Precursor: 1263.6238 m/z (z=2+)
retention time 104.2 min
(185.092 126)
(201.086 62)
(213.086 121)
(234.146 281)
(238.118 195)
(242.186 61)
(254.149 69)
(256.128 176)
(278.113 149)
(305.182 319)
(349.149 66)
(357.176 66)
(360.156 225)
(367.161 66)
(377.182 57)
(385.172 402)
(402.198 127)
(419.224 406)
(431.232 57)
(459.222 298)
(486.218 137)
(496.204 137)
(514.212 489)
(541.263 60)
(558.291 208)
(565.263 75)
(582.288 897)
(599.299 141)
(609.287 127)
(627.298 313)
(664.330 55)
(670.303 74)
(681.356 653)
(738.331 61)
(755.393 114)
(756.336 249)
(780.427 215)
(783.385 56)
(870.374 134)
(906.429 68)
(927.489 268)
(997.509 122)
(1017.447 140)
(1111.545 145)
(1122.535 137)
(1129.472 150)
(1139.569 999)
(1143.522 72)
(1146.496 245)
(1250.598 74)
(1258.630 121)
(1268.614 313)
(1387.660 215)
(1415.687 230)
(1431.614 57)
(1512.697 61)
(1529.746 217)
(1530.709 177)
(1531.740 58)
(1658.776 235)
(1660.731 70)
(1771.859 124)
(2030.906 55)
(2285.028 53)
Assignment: IKPSAEELENFEPDFVVYNASK
Match confidence: 0.99
Precursor error: +0.2 ppm; Bonds covered: 14 of 21; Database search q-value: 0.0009; Cleavage: one end was not made by the enzyme; Residues the ladder does not order: I1-K2, P3-E7, P13-D14, S21-K22
Annotated peaks: 185.092 int. PS, 201.086 int. AE, 213.086 int. PD, 234.146 y2, 238.118 int. PSA-H2O, 242.186 b2, 256.128 int. PSA, 278.113 int. YN, 305.182 y3, 349.149 int. YNA, 357.176 int. LEN, 360.156 int. PDF, 377.182 int. VYN, 385.172 int. PSAE, 402.198 y4-NH3, 419.224 y4, 459.222 int. PDFV, 486.218 int. ELEN, 514.212 int. PSAEE, 558.291 int. PDFVV, 565.263 y5-NH3, 582.288 y5, 627.298 int. PSAEEL, 664.330 y6-NH3, 681.356 y6, 755.393 b7, 780.427 y7, 927.489 y8, 997.509 b9, 1111.545 b10, 1122.535 y10-NH3, 1139.569 y10, 1250.598 y11-H2O, 1258.630 b11, 1268.614 y11, 1387.660 b12, 1415.687 y12, 1512.697 y13-NH3, 1529.746 y13, 1658.776 y14, 1771.859 y15, 2285.028 y20

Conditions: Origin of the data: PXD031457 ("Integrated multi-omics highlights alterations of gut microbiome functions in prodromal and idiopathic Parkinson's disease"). Multi-omics study (metagenomics, metatranscriptomics, metabolomics and metaproteomics) of fecal microbiomes from people with Parkinson's disease, people with idiopathic REM sleep behaviour disorder (a prodrome of Parkinson's disease) and healthy controls. These runs are label-free metaproteomics of stool samples, aimed at functional differences of the gut microbiome between the groups. Sample details: organism: human gut metagenome; material: feces. Proteolytic enzyme: trypsin. Mass spectrometer: Q Exactive HF.